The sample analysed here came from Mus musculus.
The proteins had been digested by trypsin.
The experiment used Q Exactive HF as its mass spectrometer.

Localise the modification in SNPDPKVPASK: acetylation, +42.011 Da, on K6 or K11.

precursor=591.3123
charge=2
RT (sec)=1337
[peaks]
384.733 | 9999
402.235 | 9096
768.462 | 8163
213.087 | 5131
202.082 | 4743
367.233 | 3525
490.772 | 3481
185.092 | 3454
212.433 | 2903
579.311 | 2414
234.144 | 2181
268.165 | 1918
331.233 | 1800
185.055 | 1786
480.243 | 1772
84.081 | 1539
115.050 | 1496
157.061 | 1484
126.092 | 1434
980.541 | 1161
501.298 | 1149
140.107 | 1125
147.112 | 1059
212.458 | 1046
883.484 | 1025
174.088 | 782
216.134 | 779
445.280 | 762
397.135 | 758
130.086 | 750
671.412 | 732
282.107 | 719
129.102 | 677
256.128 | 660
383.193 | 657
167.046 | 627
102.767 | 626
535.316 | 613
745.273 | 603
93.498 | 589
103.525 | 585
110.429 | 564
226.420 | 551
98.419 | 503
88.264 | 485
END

With the modification on K6 there is a fit to y2 at 234.144, y4 at 402.235 and y5 at 501.298; with it on K11 there is not. The modification is located at K6, i.e. SNPDPK(+42.01)VPASK.

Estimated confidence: 99%
Peaks accounted for: Imm-K-NH3 (84.081) | Imm-K(ac)-NH3 (126.092) | y1-H2O (129.102) | y1-NH3 (130.086) | y1 (147.112) | a2 (174.088) | b2-NH3 (185.055) | int(PD-CO) (185.092) | b2 (202.082) | int(PD) (213.087) | y2-H2O (216.134) | y2 (234.144) | int(PAS) (256.128) | int(PK(+42.01)) (268.165) | b3-NH3 (282.107) | int(PK(+42.01)V) (367.233) | int(DPK(+42.01)) (383.193) | y7++ (384.733) | b4-NH3 (397.135) | y4 (402.235) | int(PDPK(+42.01)) (480.243) | y9++ (490.772) | y5 (501.298) | int(PDPK(+42.01)V) (579.311) | y6 (671.412) | y7 (768.462) | y8 (883.484) | y9 (980.541)